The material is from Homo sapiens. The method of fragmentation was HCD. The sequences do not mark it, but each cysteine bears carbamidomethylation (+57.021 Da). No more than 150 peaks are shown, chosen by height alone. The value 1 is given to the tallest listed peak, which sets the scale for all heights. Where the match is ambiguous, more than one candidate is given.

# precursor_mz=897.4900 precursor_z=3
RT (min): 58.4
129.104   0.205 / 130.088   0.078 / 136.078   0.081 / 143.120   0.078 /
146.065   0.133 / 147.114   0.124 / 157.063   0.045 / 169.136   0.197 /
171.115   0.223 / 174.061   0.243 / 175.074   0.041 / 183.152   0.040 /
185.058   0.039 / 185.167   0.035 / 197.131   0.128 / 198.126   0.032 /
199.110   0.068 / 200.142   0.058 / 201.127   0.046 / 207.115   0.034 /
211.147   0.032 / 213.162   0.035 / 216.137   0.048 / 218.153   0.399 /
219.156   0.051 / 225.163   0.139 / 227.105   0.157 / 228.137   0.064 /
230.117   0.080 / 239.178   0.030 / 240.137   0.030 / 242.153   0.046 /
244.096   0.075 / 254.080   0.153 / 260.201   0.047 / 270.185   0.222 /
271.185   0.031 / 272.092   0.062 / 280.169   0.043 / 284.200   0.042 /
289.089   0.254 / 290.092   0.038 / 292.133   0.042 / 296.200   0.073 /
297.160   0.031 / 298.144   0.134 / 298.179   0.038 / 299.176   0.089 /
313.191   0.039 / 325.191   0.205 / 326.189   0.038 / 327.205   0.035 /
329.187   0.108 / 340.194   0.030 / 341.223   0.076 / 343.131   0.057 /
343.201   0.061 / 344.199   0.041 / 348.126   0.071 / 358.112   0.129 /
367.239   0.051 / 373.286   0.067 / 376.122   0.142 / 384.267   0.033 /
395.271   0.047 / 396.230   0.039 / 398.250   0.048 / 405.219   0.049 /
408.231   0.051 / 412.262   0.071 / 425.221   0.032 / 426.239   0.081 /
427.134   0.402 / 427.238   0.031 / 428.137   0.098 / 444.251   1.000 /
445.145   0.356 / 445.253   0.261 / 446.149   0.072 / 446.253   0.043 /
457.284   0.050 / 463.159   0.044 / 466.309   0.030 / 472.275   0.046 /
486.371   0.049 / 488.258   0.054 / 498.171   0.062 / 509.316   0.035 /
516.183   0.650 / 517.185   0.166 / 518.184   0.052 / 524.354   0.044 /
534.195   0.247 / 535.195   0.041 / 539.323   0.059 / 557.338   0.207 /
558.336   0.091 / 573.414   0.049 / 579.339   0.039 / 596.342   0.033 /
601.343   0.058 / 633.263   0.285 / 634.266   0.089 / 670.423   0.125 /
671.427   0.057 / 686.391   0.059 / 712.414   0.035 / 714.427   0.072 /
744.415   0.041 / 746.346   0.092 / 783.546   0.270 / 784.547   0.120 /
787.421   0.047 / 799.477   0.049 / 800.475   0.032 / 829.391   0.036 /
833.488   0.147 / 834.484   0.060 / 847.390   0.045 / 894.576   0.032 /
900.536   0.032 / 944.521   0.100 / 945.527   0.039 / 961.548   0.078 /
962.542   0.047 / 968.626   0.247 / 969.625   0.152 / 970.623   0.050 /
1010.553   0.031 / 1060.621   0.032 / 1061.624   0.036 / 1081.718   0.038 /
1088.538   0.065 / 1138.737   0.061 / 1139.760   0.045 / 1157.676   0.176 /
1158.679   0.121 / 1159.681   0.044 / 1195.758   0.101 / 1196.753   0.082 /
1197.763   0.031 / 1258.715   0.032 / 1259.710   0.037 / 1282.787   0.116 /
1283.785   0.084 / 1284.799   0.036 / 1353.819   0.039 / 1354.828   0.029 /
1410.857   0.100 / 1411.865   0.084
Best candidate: (+43.01)-PLLVEENGAIPKQTPVQYLLPEAK
Confidence: highly likely, 90%
Chemical formula: C123H200N30O37
Precursor mass error: -7.8 ppm
Share of listed intensity explained: 34%
Cleavages seen: 12 of 23
From protein: Carboxy-terminal domain RNA polymerase II polypeptide A small phosphatase 1 (CTDSP1, Q9GZU7)
Taxon: Homo sapiens
Neutral mass: 2689.448 Da
Identified fragments:
147.114  y1
218.153  y2
444.251  y4
557.338  y5
670.423  y6
833.488  y7
961.548  y8
1060.621  y9
1157.676  y10
579.339  y10++
1258.715  y11
367.239  b3
466.309  b4
129.104  y1-H2O
130.088  y1-NH3
200.142  y2-H2O
201.127  y2-NH3
329.187  y3-H2O
426.239  y4-H2O
539.323  y5-H2O
327.205  y6-NH3++
944.521  y8-NH3
472.275  y8-H2O++
242.153  int(GAI)
280.169  int(TPV-H2O)
298.144  int(PEA)
298.179  int(TPV)
325.191  int(PVQ)
405.219  int(QYL)
488.258  int(PVQY)
601.343  int(PVQYL)
714.427  int(PVQYLL)
136.078  imm(Y)
219.156  y2 isotope
427.238  y4-H2O isotope
445.253  y4 isotope
446.253  y4 2nd isotope
558.336  y5 isotope
671.427  y6 isotope
834.484  y7 isotope
945.527  y8-NH3 isotope
1061.624  y9 isotope
1158.679  y10 isotope
1159.681  y10 2nd isotope
1259.710  y11 isotope